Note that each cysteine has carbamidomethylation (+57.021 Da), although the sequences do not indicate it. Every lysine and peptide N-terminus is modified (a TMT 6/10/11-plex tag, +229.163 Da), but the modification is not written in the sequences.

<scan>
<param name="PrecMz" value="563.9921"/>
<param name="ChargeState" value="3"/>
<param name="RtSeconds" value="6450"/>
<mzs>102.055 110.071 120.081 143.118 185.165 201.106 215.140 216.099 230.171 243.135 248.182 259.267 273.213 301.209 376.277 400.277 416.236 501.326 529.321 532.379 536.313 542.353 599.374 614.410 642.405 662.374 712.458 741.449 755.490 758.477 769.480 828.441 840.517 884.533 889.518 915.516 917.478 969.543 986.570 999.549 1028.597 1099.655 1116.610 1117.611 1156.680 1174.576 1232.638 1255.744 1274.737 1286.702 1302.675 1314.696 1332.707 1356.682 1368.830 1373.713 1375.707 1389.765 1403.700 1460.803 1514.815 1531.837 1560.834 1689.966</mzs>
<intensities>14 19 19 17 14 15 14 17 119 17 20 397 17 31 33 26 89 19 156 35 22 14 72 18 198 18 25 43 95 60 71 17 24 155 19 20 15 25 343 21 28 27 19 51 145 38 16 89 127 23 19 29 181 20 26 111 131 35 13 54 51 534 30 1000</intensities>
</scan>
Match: not identified
Observed mass: 1688.954 Da

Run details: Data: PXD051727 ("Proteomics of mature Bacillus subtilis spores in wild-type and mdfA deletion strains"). The specimen is from Bacillus subtilis PY79. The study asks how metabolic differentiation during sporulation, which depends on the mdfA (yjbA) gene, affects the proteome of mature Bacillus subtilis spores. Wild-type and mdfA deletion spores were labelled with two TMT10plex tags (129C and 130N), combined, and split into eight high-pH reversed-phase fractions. Sample conditions: strain: PY79; material: mature spores; extract: high pH reversed-phase peptide fraction; fraction: 7. The protein sample was treated with trypsin for digestion. MS used: Orbitrap Fusion.